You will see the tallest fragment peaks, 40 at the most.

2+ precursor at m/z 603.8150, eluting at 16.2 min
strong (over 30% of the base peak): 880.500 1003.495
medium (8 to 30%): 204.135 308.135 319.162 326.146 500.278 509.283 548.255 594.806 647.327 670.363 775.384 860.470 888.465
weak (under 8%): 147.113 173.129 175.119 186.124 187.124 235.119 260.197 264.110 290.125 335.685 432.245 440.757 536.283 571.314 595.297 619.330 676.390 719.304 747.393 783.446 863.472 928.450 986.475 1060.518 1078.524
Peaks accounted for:
- 147.113: y1 +K
- 204.135: y2 +G
- 319.162: y3 +D
- 432.245: y4 +L
- 548.255: b4
- 647.327: b5 +V
- 775.384: b6 +Q
- 888.465: b7 +L
- 1003.495: b8 +D
- 1060.518: b9 +G
- 186.124: y2-H2O
- 986.475: b8-NH3
- 619.330: a5
- 747.393: a6
- 860.470: a7
- 594.806: p-H2O++
- 595.297: p-NH3++
Call: RYNNVQLDGK
Chance of being right: 99%
Modifications: none
Mass error: +0.1 ppm
Intensity explained: 42%
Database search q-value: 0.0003

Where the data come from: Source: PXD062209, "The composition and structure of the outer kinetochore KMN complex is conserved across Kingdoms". The sample was prepared from Arabidopsis thaliana. Experimental condition: material: cell suspension culture; extract: GSrhino affinity purification, on-bead digest. The peptides come from proteins digested with trypsin. The experiment used Q Exactive as its mass spectrometer.